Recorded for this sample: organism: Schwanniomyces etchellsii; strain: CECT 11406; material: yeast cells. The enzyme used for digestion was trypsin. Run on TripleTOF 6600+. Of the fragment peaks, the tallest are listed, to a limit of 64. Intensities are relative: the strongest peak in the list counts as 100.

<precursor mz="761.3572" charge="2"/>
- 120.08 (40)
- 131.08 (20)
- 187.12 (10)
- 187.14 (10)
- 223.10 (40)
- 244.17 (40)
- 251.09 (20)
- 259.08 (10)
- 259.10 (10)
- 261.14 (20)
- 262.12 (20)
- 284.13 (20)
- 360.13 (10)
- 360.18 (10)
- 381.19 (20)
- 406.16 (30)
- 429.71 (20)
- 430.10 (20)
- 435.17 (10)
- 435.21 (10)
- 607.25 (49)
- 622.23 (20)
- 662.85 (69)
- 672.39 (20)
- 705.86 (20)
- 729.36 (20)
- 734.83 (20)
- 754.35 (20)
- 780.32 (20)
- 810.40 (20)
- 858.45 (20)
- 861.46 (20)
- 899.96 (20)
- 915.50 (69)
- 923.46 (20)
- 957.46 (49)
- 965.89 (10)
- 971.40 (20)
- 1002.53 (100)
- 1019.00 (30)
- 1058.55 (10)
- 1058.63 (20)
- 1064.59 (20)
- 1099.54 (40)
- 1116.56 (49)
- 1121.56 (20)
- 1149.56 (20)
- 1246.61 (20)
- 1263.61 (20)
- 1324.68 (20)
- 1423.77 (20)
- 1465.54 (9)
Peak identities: 244.17 y2, 259.10 NSG internal, 406.16 b3, 672.39 y6, 858.45 y8, 915.50 y9, 1002.53 y10, 1099.54 y11-NH3, 1116.56 y11, 1246.61 y12-NH3, 1263.61 y12
Possible sequences:
1. (ac)-SEFNSGGEDLSLPK (prob. 99%)
Calculated mass: 1520.6995 Da
Precursor error: +0.2 ppm
Share of listed intensity explained: 32%
Stretches of unproven order: S1-E2, G7-E8, D9-L12, P13-K14